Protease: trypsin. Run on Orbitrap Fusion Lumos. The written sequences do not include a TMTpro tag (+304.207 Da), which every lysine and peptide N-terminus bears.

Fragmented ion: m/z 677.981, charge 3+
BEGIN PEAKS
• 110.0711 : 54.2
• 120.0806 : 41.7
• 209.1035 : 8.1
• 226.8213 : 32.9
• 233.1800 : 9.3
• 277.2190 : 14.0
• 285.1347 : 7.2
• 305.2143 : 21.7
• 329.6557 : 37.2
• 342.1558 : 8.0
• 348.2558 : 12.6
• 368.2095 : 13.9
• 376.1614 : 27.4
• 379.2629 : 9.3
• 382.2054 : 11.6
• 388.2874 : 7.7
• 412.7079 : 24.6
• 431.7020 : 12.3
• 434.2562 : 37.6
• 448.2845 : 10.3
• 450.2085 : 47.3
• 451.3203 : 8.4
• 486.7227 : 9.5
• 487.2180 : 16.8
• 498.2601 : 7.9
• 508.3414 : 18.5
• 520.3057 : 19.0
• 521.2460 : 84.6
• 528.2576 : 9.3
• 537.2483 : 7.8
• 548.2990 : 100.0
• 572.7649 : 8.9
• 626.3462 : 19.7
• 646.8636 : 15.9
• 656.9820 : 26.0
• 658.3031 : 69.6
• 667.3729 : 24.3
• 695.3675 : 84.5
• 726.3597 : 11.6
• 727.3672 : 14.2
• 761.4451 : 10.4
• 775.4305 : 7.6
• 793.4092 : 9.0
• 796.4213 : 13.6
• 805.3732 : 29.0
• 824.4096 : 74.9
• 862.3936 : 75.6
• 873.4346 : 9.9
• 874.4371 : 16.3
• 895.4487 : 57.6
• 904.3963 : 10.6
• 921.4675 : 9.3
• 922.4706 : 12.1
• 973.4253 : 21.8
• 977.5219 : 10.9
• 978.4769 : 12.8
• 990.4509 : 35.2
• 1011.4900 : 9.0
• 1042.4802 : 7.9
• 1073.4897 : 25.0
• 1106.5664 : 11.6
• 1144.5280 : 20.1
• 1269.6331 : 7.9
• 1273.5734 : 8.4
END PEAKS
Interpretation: ENFEAM(+15.99)QGFHAGW(+31.99)R
Confidence: 0.85
Modifications: oxidation on M6 and dioxidation on W13
Theoretical neutral mass: 2030.9229 Da
Bond coverage: 11 of 13
Measured neutral mass: 2030.921 Da
Order taken from the database: G12-R14
Ion assignments:
| m/z | ion |
|---|---|
| 110.0711 | Imm-H |
| 120.0806 | Imm-F |
| 209.1035 | internal HA |
| 285.1347 | internal FH |
| 305.2143 | intact tag |
| 329.6557 | y5²⁺ |
| 342.1558 | internal GFH |
| 376.1614 | y2-NH3 |
| 431.7020 | y7²⁺ |
| 434.2562 | b1 |
| 450.2085 | y3 |
| 487.2180 | y8-NH3²⁺ |
| 520.3057 | a2 |
| 521.2460 | y4 |
| 548.2990 | b2 |
| 658.3031 | y5 |
| 667.3729 | a3 |
| 695.3675 | b3 |
| 805.3732 | y6 |
| 824.4096 | b4 |
| 862.3936 | y7 |
| 895.4487 | b5 |
| 973.4253 | y8-NH3 |
| 978.4769 | b6-CH4SO |
| 990.4509 | y8 |
| 1042.4802 | b6 |
| 1073.4897 | y9-CH4SO |
| 1144.5280 | y10-CH4SO |
| 1273.5734 | y11-CH4SO |